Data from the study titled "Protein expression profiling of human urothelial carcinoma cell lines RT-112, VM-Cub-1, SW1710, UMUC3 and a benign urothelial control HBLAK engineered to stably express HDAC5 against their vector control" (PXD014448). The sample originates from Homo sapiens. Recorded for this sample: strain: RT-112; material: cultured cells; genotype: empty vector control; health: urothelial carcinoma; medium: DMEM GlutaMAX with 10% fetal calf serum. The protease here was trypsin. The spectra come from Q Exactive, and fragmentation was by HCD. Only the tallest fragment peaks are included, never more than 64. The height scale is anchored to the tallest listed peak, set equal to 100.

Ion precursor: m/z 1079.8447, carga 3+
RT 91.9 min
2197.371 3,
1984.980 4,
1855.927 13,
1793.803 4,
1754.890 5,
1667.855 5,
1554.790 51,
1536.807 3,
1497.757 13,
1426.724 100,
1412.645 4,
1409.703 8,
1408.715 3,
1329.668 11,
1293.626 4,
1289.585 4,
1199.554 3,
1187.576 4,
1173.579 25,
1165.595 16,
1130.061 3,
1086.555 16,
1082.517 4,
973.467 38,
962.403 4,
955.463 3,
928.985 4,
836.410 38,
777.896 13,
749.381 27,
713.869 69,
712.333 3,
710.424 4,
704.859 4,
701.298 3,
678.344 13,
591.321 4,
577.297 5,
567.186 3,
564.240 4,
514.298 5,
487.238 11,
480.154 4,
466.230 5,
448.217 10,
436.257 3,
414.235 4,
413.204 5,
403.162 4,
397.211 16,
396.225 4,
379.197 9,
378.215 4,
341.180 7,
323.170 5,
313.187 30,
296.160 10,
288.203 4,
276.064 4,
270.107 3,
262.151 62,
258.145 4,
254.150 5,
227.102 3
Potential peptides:
1. QALTSC(cam)GFDC(cam)LETSIGAPGVSIHSATSLDSR [almost certain]
Share of listed intensity explained: 85% | Backbone bonds with an ion: 18 of 30 | Protein match: Mevalonate kinase (MVK, Q03426) | Position in protein: 358-388 | Organism: Homo sapiens | Measured neutral mass: 3236.512 Da | Order not fixed by the main ion series: Q1-L3, S5-L11, G19-V20, S27-D29, S30-R31
Peaks accounted for:
ion	m/z
y2	262.15
y5	577.30
y6	678.34
y7	749.38
y8	836.41
y9	973.47
y9^2	487.24
y10	1086.56
y11	1173.58
y13	1329.67
y14	1426.72
y14^2	713.87
y15	1497.76
y16	1554.79
y16^2	777.90
y17	1667.86
y18	1754.89
y19	1855.93
y20	1984.98
y27^2	1412.65
b3	313.19
b4	414.24
y9-H2O	955.46
y14-H2O	1408.72
y14-NH3	1409.70
y14-H2O^2	704.86
b3-NH3	296.16
b4-H2O	396.23
b4-NH3	397.21
b7-NH3	701.30
b9-H2O	962.40
b17-H2O	1793.80
int PGV	254.15
int SIG	258.15
int DC(cam)	276.06
int PGVS	341.18
int C(cam)LE	403.16
int C(cam)GFD	480.15
int PGVSIH	591.32